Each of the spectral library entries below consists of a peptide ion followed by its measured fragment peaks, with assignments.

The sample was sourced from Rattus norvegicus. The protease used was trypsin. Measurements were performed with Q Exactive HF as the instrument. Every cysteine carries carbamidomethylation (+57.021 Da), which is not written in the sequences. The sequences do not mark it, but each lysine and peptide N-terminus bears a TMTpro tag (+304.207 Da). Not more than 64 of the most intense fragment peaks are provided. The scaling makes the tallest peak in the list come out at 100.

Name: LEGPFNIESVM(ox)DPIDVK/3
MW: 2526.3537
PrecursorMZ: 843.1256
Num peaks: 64
120.081 8 Imm-F
157.133 4
173.128 4
183.149 17 int PI-CO
199.071 3
200.139 4 int NI-CO
211.144 5 int PI
228.134 4 int NI
230.170 6
233.180 4
263.070 14 int M(ox)D
298.140 5
305.214 8 cleaved tag
312.156 5
326.171 14 int DPI
359.171 7 int PFN
362.138 5 int VM(ox)D
365.218 5
388.288 5
416.193 4 int GPFN
418.298 21 b1
441.198 4 int DPID
449.170 4 int SVM(ox)D
451.320 64 y1
547.341 28 b2
548.375 4
550.388 38 y2
565.364 10
586.352 4 b3-H2O
604.362 47 b3
665.415 56 y3
678.447 4
701.409 3
701.415 12 b4
778.499 14 y4
820.488 14 a5
830.475 4 b5-H2O
848.483 43 b5
875.552 87 y5
917.505 6
922.516 8
934.532 9 a6
962.526 100 b6
990.579 22 y6
1003.535 4
1047.615 7 a7
1049.538 4
1073.620 10 y7-CH4SO
1075.611 53 b7
1137.615 11 y7
1145.614 4
1187.629 4 b8-NH3
1204.653 26 b8
1256.650 7
1273.673 19 b9-H2O
1291.686 11 b9
1371.711 29
1390.755 4 b10
1500.750 5
1524.733 14
1528.745 10
1588.817 4 b12-CH4SO
1685.875 39 b13-CH4SO
2192.037 3
Probability correct: 99%